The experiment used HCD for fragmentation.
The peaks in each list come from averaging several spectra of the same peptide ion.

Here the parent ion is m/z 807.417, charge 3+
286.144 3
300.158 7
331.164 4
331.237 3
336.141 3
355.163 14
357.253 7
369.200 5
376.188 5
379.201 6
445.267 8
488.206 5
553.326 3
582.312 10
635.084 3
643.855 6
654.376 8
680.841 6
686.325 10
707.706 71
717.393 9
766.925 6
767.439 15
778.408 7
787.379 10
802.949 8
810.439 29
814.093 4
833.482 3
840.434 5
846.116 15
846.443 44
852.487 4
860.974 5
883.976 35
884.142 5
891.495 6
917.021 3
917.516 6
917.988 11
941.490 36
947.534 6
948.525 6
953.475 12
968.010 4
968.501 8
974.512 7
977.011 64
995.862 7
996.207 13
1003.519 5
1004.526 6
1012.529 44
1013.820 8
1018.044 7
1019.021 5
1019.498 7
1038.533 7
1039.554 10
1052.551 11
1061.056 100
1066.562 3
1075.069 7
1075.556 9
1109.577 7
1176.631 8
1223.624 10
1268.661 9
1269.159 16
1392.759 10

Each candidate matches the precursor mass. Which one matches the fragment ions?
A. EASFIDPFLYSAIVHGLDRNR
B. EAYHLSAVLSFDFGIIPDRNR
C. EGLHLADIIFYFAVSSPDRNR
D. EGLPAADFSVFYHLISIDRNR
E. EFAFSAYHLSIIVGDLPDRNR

The answer is D, EGLPAADFSVFYHLISIDRNR. Count the b and y ions that match: 2 for A, 2 for B, 5 for C, 12 for D and 3 for E.

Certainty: very high
Marked peaks: 300.158 -> b3+; 355.163 -> PAAD internal; 379.201 -> b4-H2O+; 445.267 -> y3+; 643.855 -> y10++; 707.706 -> y18+++; 717.393 -> y11++; 766.925 -> y12++; 810.439 -> y13++; 883.976 -> y14++; 941.490 -> y15++; 968.010 -> y16-H2O++; 968.501 -> y16-NH3++; 977.011 -> y16++; 1003.519 -> y17-H2O++; 1012.529 -> y17++; 1052.551 -> y18-NH3++; 1061.056 -> y18++; 1066.562 -> b19++